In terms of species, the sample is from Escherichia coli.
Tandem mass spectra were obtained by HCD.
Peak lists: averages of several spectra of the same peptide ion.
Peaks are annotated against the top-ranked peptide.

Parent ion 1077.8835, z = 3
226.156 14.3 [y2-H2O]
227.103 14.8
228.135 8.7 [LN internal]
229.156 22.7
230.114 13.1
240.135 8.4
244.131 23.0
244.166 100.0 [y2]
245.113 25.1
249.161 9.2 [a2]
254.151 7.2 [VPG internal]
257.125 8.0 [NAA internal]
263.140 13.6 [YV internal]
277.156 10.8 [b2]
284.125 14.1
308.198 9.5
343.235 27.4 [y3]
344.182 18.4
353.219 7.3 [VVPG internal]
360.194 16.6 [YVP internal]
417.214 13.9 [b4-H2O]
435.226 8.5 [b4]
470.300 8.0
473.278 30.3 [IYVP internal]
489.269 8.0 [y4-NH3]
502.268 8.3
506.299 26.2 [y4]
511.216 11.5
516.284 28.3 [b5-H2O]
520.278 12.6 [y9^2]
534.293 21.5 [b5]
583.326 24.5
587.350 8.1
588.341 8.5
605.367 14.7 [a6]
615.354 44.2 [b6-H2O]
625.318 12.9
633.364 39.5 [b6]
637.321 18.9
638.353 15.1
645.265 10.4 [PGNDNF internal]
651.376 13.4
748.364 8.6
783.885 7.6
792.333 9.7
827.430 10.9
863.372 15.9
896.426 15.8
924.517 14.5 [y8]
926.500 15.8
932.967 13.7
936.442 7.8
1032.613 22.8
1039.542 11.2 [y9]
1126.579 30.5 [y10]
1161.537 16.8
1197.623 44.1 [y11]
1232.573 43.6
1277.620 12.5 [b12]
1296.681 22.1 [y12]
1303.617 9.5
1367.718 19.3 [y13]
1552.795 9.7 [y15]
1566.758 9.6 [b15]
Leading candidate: YLGTVVPGNDNFFAALNAAVASDGTFIYVPK
Confidence: 0.99
Modified residues: none
Explained intensity: 58%
Organism: Escherichia coli
Order not fixed by the main ion series: Y1-L2, G3-T4, P7-F12, F13-A15, N17-A18, G24-I27, P30-K31